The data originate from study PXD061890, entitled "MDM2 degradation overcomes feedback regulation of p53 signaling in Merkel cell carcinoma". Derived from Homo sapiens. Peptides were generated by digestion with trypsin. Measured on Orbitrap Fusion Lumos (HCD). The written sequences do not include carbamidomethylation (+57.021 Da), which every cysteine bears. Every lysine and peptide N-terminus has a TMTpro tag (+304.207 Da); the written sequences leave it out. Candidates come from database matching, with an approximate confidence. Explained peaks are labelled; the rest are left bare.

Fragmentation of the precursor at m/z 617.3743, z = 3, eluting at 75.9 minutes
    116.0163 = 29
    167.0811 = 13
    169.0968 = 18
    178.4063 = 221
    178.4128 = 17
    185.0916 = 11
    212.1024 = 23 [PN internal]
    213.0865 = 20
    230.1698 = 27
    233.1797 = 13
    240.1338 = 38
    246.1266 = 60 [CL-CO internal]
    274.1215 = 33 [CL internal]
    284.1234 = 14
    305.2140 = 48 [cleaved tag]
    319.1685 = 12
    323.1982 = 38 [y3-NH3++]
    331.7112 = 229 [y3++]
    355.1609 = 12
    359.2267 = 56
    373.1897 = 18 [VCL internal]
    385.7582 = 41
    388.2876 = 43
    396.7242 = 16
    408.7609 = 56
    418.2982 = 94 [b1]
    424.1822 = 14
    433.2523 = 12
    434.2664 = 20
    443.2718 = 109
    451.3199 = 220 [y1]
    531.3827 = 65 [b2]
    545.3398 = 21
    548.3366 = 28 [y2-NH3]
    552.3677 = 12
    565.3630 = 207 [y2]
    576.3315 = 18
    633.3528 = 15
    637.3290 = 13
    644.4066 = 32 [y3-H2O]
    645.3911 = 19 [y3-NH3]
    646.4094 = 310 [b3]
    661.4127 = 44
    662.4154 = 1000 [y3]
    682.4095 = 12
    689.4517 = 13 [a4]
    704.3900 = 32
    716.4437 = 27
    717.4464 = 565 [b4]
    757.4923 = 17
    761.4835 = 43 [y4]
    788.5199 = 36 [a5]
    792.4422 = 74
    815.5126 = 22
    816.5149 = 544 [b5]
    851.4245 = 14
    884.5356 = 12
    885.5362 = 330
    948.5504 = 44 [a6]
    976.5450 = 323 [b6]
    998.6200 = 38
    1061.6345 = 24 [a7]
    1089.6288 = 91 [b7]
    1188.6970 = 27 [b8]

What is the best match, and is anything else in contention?
LLDAVCLVPNK - secure

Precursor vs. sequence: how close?
A theoretical m/z of 617.3737 puts the error at +1.0 ppm.